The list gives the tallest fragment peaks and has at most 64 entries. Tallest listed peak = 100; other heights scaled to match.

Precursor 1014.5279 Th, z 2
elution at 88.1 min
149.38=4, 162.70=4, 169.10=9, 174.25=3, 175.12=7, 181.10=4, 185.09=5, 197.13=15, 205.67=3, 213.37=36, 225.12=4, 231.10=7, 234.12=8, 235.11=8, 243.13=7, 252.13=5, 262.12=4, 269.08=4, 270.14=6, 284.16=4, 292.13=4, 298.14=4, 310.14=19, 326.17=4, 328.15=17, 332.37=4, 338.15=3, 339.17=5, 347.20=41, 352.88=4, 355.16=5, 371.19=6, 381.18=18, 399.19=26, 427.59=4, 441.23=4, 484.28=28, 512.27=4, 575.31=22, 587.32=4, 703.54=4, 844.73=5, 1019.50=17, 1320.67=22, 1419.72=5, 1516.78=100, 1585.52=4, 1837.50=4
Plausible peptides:
1) APTEIPVSTISIEDLDATR (prob. 99%)
Mods: none | Calculated monoisotopic mass: 2027.0423 Da | Precursor error: -0.5 ppm | Share of listed intensity explained: 74% | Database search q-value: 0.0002 | Source protein: RNA-binding protein SRO9 (SRO9, P25567) | Position in protein: 45-63 | Peptide ends: one end was not made by the enzyme | Order not fixed by the main ion series: A1-P2, S8-I10, S11-D14, L15-D16, A17-T18
Interpreted peaks:
169.10	b2
175.12	y1
197.13	int PV
225.12	int EI-H2O
231.10	int TE
243.13	int EI
252.13	b3-H2O
270.14	b3
284.16	int PVS
310.14	int PTE-H2O
328.15	int PTE
347.20	y3
371.19	a4
381.18	b4-H2O
399.19	b4
441.23	int PTEI
484.28	a5
512.27	b5
575.31	y5
1019.50	y9
1320.67	y12
1419.72	y13
1516.78	y14

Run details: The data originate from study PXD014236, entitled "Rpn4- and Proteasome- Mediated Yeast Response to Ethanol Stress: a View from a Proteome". The sample was obtained from Saccharomyces cerevisiae. The proteins were cleaved with trypsin. Instrument used: Q Exactive HF.